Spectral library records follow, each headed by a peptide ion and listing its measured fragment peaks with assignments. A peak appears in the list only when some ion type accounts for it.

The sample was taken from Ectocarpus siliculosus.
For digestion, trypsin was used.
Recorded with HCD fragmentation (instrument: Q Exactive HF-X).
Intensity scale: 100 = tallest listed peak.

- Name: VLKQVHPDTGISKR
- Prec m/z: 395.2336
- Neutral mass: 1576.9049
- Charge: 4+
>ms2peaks
* 110.071	72.9 <Imm-H>
* 175.119	100.0 <y1>
* 185.165	99.1 <a2>
* 331.198	43.4 <y6²⁺>
* 365.193	30.1 <internal QVH>
* 390.247	87.0 <y3>
* 428.238	29.5 <y8-H2O²⁺>
* 437.242	97.5 <y8²⁺>
* 455.925	34.1 <y12³⁺>
* 493.289	40.8 <internal KQVH>
* 505.774	27.5 <y9²⁺>
* 560.349	27.8 <y5>
* 610.823	40.5 <y11-NH3²⁺>
* 619.336	30.1 <y11²⁺>
* 661.401	62.0 <y6>
* 683.388	31.7 <y12²⁺>
* 776.426	48.5 <y7>
* 873.473	73.0 <y8>
Estimated confidence: confident, 99%

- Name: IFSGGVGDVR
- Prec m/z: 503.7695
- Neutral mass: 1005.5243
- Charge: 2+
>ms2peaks
* 72.082	16.7 <Imm-V>
* 86.097	100.0 <Imm-L/I>
* 120.081	44.4 <Imm-F>
* 175.120	17.9 <y1>
* 233.165	45.5 <a2>
* 261.159	18.8 <b2>
* 274.188	34.0 <y2>
* 446.237	6.4 <y4>
* 659.346	9.6 <y7>
* 746.379	48.6 <y8>
* 893.449	7.8 <y9>
Estimated confidence: confident, 99%

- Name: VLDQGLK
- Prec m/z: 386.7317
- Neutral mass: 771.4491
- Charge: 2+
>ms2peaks
* 72.082	31.9 <Imm-V>
* 84.082	30.2 <Imm-K-NH3>
* 86.097	100.0 <Imm-L/I>
* 129.103	26.2 <y1-H2O>
* 130.087	19.1 <y1-NH3>
* 147.113	14.3 <y1>
* 185.165	20.4 <a2>
* 445.277	5.0 <y4>
* 560.306	15.5 <y5>
* 673.390	7.0 <y6>
Estimated confidence: confident, 98%